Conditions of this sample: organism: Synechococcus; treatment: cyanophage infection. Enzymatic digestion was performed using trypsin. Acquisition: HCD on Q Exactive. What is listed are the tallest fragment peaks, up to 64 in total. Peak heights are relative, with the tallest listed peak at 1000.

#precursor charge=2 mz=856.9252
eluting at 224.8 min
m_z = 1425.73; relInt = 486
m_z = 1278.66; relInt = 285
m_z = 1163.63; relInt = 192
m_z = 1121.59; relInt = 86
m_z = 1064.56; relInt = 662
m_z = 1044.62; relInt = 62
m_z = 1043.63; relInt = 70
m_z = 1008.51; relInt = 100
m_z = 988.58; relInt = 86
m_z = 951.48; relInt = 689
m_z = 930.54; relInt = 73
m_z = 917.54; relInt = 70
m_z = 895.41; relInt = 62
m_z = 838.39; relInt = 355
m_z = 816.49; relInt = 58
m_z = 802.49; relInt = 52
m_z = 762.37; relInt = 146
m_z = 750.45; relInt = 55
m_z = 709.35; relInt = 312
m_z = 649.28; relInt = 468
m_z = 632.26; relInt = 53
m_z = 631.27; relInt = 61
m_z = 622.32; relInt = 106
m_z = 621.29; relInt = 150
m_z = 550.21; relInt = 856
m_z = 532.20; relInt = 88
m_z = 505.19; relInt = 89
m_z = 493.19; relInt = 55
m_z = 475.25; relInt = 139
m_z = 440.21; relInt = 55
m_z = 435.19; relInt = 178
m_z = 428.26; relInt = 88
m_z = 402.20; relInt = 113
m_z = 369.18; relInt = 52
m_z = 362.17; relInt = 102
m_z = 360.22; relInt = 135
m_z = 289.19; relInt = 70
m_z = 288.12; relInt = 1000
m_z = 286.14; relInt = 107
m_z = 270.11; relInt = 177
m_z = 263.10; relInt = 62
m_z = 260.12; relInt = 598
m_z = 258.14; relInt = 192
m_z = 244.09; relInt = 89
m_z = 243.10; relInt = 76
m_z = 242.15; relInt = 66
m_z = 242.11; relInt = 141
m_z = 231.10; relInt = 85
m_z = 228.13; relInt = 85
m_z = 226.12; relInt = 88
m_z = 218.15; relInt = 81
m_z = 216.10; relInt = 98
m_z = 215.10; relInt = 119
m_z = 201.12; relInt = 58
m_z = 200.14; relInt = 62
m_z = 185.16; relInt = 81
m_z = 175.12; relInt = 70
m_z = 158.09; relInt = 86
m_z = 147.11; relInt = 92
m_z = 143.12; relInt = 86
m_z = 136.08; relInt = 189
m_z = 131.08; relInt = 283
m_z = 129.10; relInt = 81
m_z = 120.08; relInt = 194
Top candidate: TE[Carbamidomethyl]FDVILESFDAAAK
Certainty: weak, 45%
Could also be: [Carbamidomethyl]-TEFDVILESFDAAAK (very weak, 25%); none of these (very weak, 30%)
The site of the modification is ambiguous.
Observed mass: 1711.836 Da
Peak assignments (first sequence):
mz,ion
120.08,imm. F
129.10,y1-H2O
147.11,y1
200.14,y2-H2O
201.12,y2-NH3
215.10,internal DV
218.15,y2
260.12,a2
263.10,internal FD
270.11,b2-H2O
288.12,b2
289.19,y3
360.22,y4
362.17,internal FDV
435.19,b3
475.25,y5
532.20,b4-H2O
550.21,b4
621.29,a5
622.32,y6
631.27,b5-H2O
649.28,b5
709.35,y7
762.37,b6
838.39,y8
951.48,y9
1064.56,y10
1163.63,y11
1278.66,y12
1425.73,y13